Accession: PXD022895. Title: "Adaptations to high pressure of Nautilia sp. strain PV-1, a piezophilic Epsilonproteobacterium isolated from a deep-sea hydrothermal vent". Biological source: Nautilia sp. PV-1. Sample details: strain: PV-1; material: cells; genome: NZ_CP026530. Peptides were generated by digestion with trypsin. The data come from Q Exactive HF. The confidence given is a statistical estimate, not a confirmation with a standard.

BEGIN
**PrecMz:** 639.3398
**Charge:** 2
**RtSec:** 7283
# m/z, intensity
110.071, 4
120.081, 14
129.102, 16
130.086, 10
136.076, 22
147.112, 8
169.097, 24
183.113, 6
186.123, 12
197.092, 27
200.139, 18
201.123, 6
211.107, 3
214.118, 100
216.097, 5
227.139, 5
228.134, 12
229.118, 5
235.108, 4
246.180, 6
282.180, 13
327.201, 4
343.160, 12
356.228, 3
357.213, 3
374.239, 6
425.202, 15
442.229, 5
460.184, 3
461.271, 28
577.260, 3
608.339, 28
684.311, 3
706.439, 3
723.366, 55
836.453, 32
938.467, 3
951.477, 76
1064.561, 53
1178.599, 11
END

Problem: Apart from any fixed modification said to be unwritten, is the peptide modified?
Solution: The answer is no.

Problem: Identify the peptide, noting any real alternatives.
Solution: VNLDIDFSQVK 99%

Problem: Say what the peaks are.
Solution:
147.11  y1
246.18  y2
374.24  y3
461.27  y4
608.34  y5
723.37  y6
836.45  y7
951.48  y8
1064.56  y9
1178.60  y10
214.12  b2
327.20  b3
442.23  b4
129.10  y1-H2O
130.09  y1-NH3
356.23  y3-H2O
357.21  y3-NH3
197.09  b2-NH3
425.20  b4-NH3
186.12  a2
200.14  int(NL-CO)
201.12  int(LD-CO)
216.10  int(SQ)
228.13  int(NL)
229.12  int(LD)
235.11  int(FS)
343.16  int(NLD)
120.08  imm(F)